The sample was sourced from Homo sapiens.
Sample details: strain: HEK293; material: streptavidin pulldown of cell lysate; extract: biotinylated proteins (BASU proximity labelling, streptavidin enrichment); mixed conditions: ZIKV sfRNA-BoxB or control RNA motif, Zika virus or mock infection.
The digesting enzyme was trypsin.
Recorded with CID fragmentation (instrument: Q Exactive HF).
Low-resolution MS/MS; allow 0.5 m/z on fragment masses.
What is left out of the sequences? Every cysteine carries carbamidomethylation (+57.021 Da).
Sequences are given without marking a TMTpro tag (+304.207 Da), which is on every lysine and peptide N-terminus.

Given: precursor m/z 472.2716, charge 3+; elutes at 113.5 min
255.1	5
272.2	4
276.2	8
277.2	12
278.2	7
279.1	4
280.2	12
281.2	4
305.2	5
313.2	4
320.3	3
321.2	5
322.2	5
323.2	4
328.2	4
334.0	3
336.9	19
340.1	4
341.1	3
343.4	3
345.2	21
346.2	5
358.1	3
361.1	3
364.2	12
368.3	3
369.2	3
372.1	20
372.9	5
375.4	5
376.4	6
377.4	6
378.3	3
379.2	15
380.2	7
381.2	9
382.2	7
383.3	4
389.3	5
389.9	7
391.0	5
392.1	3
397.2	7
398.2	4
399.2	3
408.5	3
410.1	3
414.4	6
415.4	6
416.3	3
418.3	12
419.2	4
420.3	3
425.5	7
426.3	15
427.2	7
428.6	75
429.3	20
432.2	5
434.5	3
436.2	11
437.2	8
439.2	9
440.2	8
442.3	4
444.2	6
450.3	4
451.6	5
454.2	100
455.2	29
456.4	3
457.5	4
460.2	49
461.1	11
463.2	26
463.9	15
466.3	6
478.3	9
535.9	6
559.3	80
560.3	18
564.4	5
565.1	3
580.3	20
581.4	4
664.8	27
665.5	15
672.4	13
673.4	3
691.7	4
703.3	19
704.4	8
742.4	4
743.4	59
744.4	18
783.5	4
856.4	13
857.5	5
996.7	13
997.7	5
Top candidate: FGAYIVDGLR [99%]
Calculated mass: 1413.7941 Da; Mass error: -0.8 ppm; Share of listed intensity explained: 49%; Bond coverage: 6 of 9; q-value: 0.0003
Fragment annotation: 345.2 [y3 +GLR]; 460.2 [y4 +D]; 559.3 [y5 +V]; 280.2 [y5++]; 672.4 [y6 +I]; 336.9 [y6++]; 418.3 [y7++ +Y]; 454.2 [y8++ +A]; 580.3 [b3 +FGA]; 743.4 [b4 +Y]; 856.4 [b5 +I]; 428.6 [b5++]; 478.3 [b6++ +V]; 442.3 [y4-H2O]; 461.1 [y4 iso1]; 560.3 [y5 iso1]; 581.4 [b3 iso1]; 673.4 [y6 iso1]; 744.4 [b4 iso1]; 857.5 [b5 iso1]